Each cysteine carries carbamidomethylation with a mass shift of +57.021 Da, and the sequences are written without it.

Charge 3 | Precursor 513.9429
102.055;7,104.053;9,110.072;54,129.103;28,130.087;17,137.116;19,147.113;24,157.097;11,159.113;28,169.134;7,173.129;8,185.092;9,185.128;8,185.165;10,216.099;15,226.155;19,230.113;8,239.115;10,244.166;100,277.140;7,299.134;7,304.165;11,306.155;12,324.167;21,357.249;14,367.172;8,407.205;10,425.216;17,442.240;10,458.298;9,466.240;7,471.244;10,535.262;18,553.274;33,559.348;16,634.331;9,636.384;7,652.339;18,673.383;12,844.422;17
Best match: SVHTQVNTNTTLPK (confidence 99%)
Elemental formula: C65H110N20O23 | Precursor error: +1.0 ppm | Matched intensity: 77% | Bond coverage: 10 of 13 | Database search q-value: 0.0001 | Source protein: N-acetyltransferase ESCO1 (ESCO1, Q5FWF5) | Organism: Homo sapiens | Order taken from the database: S1-H3, N7-T8
Peak assignments:
  244.17 y(2)
  110.07 H immonium
  553.27 b(5)
  129.10 y(1)-18
  159.11 a(2)
  147.11 y(1)
  324.17 b(3)
  226.16 y(2)-18
  535.26 b(5)-18
  652.34 b(6)
  130.09 y(1)-17
  425.22 b(4)
  559.35 y(5)
  216.10 internal NT
  357.25 y(3)
  306.16 b(3)-18
  673.38 y(6)
  239.12 internal HT
  407.21 b(4)-18
  458.30 y(4)
  634.33 b(6)-18
  367.17 internal HTQ
  230.11 internal TQ
  466.24 internal VHTQ
  277.14 b(5)^2

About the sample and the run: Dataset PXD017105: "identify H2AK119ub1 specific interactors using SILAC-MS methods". Organism of origin: Homo sapiens. Experimental condition: strain: HEK293T; material: nuclear extract pull-down; extract: mononucleosome pull-down, in-gel digest; bait: H2AK119ub1 mononucleosome and unmodified H2A mononucleosome mixed. Digestion: trypsin. The peptide ions were fragmented by HCD; the mass spectrometer was Q Exactive.